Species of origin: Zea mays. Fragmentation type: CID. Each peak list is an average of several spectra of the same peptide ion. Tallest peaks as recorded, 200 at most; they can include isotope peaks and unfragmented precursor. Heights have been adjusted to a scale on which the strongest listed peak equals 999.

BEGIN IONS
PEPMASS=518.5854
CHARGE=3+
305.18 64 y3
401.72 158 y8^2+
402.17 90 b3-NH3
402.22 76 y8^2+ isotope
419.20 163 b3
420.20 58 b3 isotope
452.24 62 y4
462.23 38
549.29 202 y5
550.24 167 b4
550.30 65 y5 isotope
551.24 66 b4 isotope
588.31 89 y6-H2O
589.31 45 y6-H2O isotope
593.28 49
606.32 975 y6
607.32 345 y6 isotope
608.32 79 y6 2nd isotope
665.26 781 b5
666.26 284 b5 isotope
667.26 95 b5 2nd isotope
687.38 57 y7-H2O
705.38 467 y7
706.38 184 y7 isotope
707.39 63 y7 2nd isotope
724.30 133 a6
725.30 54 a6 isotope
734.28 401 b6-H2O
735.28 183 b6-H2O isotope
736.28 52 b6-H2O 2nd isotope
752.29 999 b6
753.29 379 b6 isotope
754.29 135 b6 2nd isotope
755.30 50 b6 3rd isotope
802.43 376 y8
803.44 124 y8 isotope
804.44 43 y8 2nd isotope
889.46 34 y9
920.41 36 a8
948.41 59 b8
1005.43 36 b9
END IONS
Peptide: RFDMDSPVGPFGTK
Confidence: 99%
Mods: none
Bonds covered: 9 of 13
Order not fixed by the main ion series: R1-D3, G12-K14